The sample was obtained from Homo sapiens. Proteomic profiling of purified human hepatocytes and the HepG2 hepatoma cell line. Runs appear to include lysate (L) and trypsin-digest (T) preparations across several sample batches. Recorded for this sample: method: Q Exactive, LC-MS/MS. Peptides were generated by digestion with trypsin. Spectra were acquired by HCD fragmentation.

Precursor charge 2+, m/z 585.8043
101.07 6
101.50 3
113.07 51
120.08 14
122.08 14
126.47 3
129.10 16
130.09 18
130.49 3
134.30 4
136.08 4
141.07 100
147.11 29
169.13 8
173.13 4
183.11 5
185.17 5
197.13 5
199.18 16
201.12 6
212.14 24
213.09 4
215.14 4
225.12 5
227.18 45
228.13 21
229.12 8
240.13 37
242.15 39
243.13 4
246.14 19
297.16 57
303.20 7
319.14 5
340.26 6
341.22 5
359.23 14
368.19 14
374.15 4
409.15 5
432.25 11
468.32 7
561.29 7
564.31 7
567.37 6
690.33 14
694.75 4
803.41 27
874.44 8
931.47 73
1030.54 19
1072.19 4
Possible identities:
* [Carbamyl]-PVGALEEEGVK (99%)
Modifications: carbamylation on the N-terminus | Molecular formula: C50H83N13O19 | Mass error: +1.0 ppm | Intensity explained: 70% | Cleavages seen: 9 of 10 | Taxon: Homo sapiens | Neutral mass: 1169.594 Da | Order not shown by the fragments: G9-V10
Explained peaks: b1 at 141.07, y9 at 931.47, b3 at 297.16, a1 at 113.07, internal GAL at 242.15, b2 at 240.13, y1 at 147.11, y7 at 803.41, a2 at 212.14, internal VGA at 228.13, y10 at 1030.54, y1-NH3 at 130.09, y1-H2O at 129.10, y6 at 690.33, b4 at 368.19, y4 at 432.25, y3 at 303.20, y5 at 561.29, internal LE-H2O at 225.12, internal VGAL at 341.22, internal LE at 243.13, internal LE-CO at 215.14